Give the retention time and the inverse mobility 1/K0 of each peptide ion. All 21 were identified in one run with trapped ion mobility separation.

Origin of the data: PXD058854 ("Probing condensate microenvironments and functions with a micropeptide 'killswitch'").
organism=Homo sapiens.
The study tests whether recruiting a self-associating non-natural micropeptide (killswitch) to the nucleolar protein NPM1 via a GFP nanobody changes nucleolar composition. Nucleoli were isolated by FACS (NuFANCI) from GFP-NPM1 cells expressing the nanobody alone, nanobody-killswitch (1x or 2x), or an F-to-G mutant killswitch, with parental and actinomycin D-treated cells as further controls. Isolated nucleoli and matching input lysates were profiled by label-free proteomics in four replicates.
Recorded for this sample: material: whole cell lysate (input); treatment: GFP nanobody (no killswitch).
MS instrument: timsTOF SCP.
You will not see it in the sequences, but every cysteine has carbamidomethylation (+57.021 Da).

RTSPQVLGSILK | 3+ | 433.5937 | 33.6 min | 0.743
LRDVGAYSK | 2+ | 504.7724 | 12.8 min | 0.860
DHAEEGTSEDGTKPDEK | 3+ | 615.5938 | 10.7 min | 0.905
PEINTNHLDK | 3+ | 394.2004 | 14.8 min | 0.717
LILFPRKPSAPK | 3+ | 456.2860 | 27.6 min | 0.802
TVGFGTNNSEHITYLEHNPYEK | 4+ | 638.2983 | 32.3 min | 0.906
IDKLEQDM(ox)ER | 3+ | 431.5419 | 17.8 min | 0.728
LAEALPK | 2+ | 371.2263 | 19.1 min | 0.720
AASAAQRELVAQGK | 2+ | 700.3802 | 14.1 min | 1.004
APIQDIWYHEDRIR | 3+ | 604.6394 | 34.1 min | 0.866
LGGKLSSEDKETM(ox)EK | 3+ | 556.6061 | 13.7 min | 0.836
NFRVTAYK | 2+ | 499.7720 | 18.1 min | 0.833
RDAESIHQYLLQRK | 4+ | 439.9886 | 21.0 min | 0.742
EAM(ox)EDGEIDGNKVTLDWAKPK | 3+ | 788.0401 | 32.3 min | 1.034
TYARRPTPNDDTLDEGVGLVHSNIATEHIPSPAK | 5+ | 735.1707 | 36.2 min | 0.994
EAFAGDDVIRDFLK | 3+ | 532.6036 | 49.3 min | 0.820
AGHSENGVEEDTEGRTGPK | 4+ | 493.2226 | 11.5 min | 0.811
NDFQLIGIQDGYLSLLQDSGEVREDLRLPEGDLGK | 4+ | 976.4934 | 61.2 min | 1.089
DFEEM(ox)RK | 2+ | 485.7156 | 14.6 min | 0.816
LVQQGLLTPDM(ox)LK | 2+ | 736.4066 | 43.1 min | 1.013
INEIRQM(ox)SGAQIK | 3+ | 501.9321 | 22.1 min | 0.785